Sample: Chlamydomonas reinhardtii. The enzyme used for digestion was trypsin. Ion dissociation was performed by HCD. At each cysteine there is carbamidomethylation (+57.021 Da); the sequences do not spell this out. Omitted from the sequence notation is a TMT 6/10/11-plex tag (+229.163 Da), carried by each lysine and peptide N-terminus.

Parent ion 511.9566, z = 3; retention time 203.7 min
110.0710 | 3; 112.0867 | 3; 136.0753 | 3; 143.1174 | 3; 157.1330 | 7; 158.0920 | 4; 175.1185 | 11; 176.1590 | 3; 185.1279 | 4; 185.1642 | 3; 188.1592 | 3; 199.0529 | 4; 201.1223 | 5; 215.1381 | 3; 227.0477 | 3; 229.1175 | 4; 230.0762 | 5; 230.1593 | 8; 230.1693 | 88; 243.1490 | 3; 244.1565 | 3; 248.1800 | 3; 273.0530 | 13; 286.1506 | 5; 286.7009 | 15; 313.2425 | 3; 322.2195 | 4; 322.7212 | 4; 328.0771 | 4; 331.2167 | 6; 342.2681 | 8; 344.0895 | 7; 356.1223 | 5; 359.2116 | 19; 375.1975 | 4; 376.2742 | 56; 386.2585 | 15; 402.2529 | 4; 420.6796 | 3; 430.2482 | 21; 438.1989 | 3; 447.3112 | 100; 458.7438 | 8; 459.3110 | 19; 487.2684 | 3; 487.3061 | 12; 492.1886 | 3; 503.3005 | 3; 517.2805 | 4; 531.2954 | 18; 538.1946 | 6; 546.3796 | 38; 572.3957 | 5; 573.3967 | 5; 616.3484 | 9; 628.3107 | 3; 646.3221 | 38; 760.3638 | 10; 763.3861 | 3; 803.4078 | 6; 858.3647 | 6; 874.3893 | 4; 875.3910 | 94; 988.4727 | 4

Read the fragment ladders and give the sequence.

For precursor m/z 511.9566 and charge 3+: neutral mass 1532.848 Da.

The y ladder begins at 19.018 (water plus a proton) and is read from the C-terminus:
y1 376.2742: +357.2564 = K(+229.16)
y2 447.3112: +71.0370 = A
y3 546.3796: +99.0684 = V
From the final y ion to the full peptide (MH+): 987.48 = residues not identified by this step

Starting from a proton (1.007), the b series reads from the N-terminus:
b1 359.2116: +358.2043 = E with the terminal +229.16
b2 430.2482: +71.0366 = A
b3 531.2954: +101.0472 = T
b4 646.3221: +115.0267 = D
b5 760.3638: +114.0417 = N
b6 875.3910: +115.0272 = D
b7 988.4727: +113.0817 = L/I
Gap between the last b ion and the whole peptide (MH+, less water): 527.37 = residues not identified by this step

Calculated mass 1532.845 Da; matched peptide EATDNDLVAK. The masses do not tell L from I, so that choice is not read from the ladders.

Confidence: 99%
Labelled peaks: 201.1223 [int DL-CO], 229.1175 [int DL], 230.0762 [int DN], 230.1693 [tag ion], 331.2167 [a1], 359.2116 [b1], 376.2742 [y1], 402.2529 [a2], 430.2482 [b2], 447.3112 [y2], 503.3005 [a3], 531.2954 [b3], 546.3796 [y3], 628.3107 [b4-H2O], 646.3221 [b4], 760.3638 [b5], 858.3647 [b6-NH3], 875.3910 [b6], 988.4727 [b7]